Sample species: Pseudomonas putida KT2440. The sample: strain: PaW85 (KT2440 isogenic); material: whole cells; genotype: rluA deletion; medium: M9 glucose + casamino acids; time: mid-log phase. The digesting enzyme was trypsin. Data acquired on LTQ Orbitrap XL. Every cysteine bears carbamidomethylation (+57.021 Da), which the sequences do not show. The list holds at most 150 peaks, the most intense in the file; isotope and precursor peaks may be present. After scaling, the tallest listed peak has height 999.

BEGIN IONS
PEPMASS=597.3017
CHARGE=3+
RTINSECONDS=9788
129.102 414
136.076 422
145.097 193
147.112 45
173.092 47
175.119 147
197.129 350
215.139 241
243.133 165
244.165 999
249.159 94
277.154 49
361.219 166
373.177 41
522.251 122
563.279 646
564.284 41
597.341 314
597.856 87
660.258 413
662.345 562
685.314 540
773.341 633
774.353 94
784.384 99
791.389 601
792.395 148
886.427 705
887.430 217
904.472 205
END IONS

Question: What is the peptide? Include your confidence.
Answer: SERDGDILLEVSDSVR (0.99)

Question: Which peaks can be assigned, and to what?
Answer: 886.427 b8, 563.279 y5, 773.341 b7, 791.389 y7, 662.345 y6, 660.258 b6, 215.139 internal LE-CO, 887.430 b8 isotope, 904.472 y8, 361.219 y3, 243.133 internal LE, 792.395 y7 isotope, 175.119 y1, 564.284 y5 isotope

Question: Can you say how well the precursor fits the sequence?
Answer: Calc. m/z 597.3024, error -1.2 ppm.

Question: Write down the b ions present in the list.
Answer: b6, b7 and b8.

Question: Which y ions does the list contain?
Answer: y1, y3, y5, y6, y7 and y8.

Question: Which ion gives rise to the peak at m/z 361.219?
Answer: That peak, m/z 361.219, is y3: the last 3 residues (SVR), charge 1+.